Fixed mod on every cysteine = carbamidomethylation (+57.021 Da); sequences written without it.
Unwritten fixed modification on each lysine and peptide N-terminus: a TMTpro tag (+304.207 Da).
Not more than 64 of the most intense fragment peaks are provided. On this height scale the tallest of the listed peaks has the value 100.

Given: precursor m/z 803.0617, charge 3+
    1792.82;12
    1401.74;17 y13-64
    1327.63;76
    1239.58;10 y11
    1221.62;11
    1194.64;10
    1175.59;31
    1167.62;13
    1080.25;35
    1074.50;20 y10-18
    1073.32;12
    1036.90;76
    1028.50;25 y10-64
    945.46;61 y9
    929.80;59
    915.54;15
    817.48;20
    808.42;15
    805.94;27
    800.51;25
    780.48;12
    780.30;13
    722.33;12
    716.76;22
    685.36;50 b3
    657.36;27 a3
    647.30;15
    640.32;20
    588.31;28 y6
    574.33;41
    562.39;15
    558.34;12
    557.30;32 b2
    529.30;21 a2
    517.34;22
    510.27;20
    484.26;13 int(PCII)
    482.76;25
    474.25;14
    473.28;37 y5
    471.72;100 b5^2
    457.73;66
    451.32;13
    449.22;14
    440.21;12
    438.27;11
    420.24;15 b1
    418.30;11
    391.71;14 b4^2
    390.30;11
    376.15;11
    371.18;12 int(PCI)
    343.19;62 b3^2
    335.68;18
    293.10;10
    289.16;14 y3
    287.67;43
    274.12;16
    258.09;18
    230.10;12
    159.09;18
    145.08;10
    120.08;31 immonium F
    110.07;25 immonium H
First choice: DHQPCIIFM(+15.99)DEIDAIGGR (99%)
Modified residues: oxidation on M9 | Chemical formula: C97[13C]7H164N26[15N]2O33S2 | Mass error: +0.0 ppm | Intensity explained: 39%

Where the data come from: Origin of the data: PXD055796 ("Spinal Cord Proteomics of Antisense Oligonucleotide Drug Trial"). This sample is of Homo sapiens origin. The sample: run type: fraction series; material: spinal cord tissue; extract: high-pH reversed-phase peptide fraction; fraction: 55. Digestion of the proteins employed trypsin. Data were collected with HCD fragmentation on Orbitrap Astral.